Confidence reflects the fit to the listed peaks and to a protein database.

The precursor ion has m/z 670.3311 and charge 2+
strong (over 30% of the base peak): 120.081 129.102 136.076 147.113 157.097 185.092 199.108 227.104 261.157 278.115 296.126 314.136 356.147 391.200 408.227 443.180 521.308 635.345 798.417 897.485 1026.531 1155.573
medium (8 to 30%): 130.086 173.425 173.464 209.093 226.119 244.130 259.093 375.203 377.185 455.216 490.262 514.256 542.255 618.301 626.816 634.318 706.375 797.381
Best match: SPEEVYNLFNK [firm]
Mods: none
Formula: C61H90N14O20
Calculated mass: 1338.6456 Da
Bond coverage: 10 of 10
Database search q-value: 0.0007
Protein match: Nicotinate-nucleotide--dimethylbenzimidazole phosphoribosyltransferase (cobT, Q8RF14)
Protein positions: 344-354
Residues whose order the peaks leave open: none
Peak annotations: [(157.097, "a2"), (185.092, "b2"), (798.417, "y6"), (261.157, "y2"), (129.102, "y1-H2O"), (314.136, "b3"), (136.076, "imm Y"), (443.180, "b4"), (408.227, "y3"), (227.104, "internal PE"), (356.147, "internal PEE"), (897.485, "y7"), (635.345, "y5"), (1026.531, "y8"), (199.108, "internal PE-CO"), (278.115, "internal YN"), (1155.573, "y9"), (147.113, "y1"), (120.081, "imm F"), (296.126, "b3-H2O"), (521.308, "y4"), (391.200, "y3-NH3"), (244.130, "y2-NH3"), (377.185, "internal VYN"), (542.255, "b5"), (618.301, "y10-NH3²⁺"), (259.093, "internal EE"), (130.086, "y1-NH3"), (455.216, "internal PEEV"), (626.816, "y10²⁺"), (514.256, "a5"), (375.203, "internal NLF"), (209.093, "internal PE-H2O")]

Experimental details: Organism: Fusobacterium nucleatum subsp. nucleatum ATCC 23726. Cleavage enzyme: trypsin. Peptides were fragmented with HCD and the spectra were recorded on Orbitrap Fusion.